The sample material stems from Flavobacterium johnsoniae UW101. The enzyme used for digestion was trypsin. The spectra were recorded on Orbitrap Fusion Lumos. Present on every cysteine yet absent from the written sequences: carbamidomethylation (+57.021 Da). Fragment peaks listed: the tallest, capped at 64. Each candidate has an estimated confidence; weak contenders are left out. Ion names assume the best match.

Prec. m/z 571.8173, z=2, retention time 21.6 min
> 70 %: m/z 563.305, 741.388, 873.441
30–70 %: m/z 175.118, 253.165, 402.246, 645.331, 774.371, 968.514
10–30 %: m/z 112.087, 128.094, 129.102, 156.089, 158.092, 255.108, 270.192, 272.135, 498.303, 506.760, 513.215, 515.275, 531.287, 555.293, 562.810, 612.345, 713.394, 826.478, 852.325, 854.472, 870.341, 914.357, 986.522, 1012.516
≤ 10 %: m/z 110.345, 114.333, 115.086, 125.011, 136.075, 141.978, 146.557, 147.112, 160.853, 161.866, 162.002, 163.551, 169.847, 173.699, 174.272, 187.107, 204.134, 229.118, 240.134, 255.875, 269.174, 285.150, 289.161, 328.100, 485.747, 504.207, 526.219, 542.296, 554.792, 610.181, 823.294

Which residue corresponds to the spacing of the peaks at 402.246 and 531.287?
The gap amounts to 129.041; the matching residue is glutamate (E) at residue mass 129.043.

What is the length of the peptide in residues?
9 amino acid residues.

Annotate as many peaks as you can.
imm R-17 at 112.087; y1-17 at 158.092; y1 at 175.118; internal-VE at 229.118; b2-17 at 253.165; b2 at 270.192; y2-17 at 272.135; y2 at 289.161; y3 at 402.246; b4 at 498.303; y8-17(2+) at 506.760; y8(2+) at 515.275; y4 at 531.287; parent-18(2+) at 562.810; parent-17(2+) at 563.305; b5 at 612.345; y5 at 645.331; a6 at 713.394; b6 at 741.388; y6 at 774.371; a7 at 826.478; b7 at 854.472; y7 at 873.441; b8 at 968.514; y8-17 at 1012.516

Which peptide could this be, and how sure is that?
IRVENEINR
Probability correct: 0.99

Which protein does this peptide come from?
PKD domain containing protein (Fjoh_1123, A5FKW5), residues 841 to 849.

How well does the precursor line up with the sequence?
The calculated value is m/z 571.8175, and the resulting error is -0.3 ppm.

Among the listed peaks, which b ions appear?
b2, b4, b5, b6, b7 and b8.